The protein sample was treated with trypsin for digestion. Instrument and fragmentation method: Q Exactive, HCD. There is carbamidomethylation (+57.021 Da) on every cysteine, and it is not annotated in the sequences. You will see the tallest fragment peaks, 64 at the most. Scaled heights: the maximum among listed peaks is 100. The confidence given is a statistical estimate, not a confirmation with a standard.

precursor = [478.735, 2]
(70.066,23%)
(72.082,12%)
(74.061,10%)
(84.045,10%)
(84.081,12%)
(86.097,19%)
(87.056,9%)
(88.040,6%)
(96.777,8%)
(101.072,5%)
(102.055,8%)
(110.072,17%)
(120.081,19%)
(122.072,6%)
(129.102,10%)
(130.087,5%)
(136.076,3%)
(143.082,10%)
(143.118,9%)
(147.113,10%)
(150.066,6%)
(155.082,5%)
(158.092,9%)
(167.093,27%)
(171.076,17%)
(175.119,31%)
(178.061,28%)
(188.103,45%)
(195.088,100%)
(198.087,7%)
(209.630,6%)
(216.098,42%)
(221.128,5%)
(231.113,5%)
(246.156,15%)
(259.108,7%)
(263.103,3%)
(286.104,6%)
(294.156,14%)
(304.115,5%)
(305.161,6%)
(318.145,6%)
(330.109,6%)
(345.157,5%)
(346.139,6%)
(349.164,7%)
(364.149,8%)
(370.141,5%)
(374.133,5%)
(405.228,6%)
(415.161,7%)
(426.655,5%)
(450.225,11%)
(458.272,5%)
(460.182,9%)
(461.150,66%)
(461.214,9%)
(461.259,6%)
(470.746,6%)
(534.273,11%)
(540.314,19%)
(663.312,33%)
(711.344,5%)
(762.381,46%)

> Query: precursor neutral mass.
Neutral mass: 955.455 Da; formula: (m/z − 1.00728) × 2.

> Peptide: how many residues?
Number of residues: 8.

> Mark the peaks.
175.119 (y1 +R) | 405.228 (y3 +MV) | 534.273 (y4 +E) | 663.312 (y5 +E) | 762.381 (y6 +V) | 450.225 (y7++ +H) | 195.088 (b2 +GH) | 294.156 (b3 +V) | 158.092 (y1-NH3) | 167.093 (a2) | 72.082 (V immonium) | 84.045 (E-H2O immonium) | 102.055 (E immonium) | 110.072 (H immonium)

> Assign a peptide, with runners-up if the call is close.
GHVEEMVR - 0.99

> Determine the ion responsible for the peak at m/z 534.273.
m/z 534.273 = y4; the last 4 residues (EMVR), charge 1+.

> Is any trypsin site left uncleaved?
It has none.

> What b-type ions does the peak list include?
b2 and b3.

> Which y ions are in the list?
y1, y3, y4, y5, y6 and y7.